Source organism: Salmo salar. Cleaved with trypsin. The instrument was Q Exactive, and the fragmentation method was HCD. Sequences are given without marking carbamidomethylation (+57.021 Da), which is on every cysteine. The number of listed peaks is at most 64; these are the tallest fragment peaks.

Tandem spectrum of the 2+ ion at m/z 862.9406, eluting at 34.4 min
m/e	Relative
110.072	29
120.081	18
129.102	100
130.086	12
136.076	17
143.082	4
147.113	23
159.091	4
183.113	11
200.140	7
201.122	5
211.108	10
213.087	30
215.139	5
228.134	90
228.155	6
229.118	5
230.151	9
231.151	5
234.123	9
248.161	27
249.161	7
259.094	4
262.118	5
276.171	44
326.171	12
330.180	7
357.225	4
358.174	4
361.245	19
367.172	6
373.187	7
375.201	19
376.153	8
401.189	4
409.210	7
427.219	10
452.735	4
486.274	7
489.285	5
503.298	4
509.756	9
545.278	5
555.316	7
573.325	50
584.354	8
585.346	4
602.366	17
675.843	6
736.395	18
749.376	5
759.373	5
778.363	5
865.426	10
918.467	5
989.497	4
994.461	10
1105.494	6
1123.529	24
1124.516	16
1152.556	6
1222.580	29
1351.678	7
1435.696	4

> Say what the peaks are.
- y(1)+, 147.11
- y(2)+, 248.16
- y(3)+, 361.25
- y(5)+, 573.33
- y(7)+, 865.43
- y(10)+, 1222.58
- y(11)++, 675.84
- y(12)++, 749.38
- b(2)+, 228.13
- b(3)+, 375.20
- b(4)+, 503.30
- b(5)+, 602.37
- b(8)+, 989.50
- b(9)+, 1152.56
- y(1)-H2O+, 129.10
- y(1)-NH3+, 130.09
- y(2)-H2O+, 230.15
- y(5)-H2O+, 555.32
- b(2)-NH3+, 211.11
- b(3)-NH3+, 358.17
- b(4)-NH3+, 486.27
- b(5)-H2O+, 584.35
- a(2)+, 200.14
- int. VE-CO, 201.12
- int. PD, 213.09
- int. LT, 215.14
- int. VE, 229.12
- int. NF-CO, 234.12
- int. EE, 259.09
- int. NF, 262.12
- int. FK, 276.17
- int. PDL, 326.17
- int. YPD, 376.15
- int. PDLT, 427.22
- int. NFKV, 489.29
- F immonium, 120.08
- Y immonium, 136.08

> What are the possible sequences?
LNFKVEEEYPDLTK
Probability: 99%

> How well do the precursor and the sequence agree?
Expected m/z 862.9407; deviation -0.1 ppm.

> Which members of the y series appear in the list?
y1, y2, y3, y5, y7, y10, y11 and y12.